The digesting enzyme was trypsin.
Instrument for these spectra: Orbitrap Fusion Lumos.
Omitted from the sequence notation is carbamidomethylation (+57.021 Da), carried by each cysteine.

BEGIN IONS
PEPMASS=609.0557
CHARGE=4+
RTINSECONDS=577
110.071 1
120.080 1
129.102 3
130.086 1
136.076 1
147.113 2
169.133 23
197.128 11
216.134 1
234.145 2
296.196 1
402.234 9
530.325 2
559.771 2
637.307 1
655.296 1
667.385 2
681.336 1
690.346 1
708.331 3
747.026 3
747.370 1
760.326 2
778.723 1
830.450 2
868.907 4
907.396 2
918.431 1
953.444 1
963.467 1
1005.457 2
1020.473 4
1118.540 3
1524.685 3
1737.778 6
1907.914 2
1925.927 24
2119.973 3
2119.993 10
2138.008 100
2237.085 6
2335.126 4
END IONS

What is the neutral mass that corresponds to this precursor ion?
Computed: 2432.194 Da. Method: (m/z − 1.00728) × 4.

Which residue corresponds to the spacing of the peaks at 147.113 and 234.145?
Subtraction gives 87.032, which matches the residue mass of serine (S) (87.032).

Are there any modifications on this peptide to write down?
No, none to report.

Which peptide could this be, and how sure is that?
1. VPVPDERFDFLCQYHKPASK, probability 0.99

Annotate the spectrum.
2138.008 y17
1925.927 y15
169.133 a2
197.128 b2
2119.993 y17-H2O
402.234 y4
2237.085 y18
1118.540 y9
129.102 y1-H2O
530.325 y5
667.385 y6
760.326 int. PDERFD
1907.914 y15-H2O
830.450 y7
147.113 y1
559.771 y9++
234.145 y2
110.071 Imm-H
963.467 y15++
216.134 y2-H2O
130.086 y1-NH3
296.196 b3
681.336 y11-NH3++
120.080 Imm-F
136.076 Imm-Y

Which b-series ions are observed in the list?
b2 and b3.

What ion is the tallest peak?
The signal at m/z 2138.008 is annotated y17: the last 17 residues (PDERFDFLCQYHKPASK), charge 1+.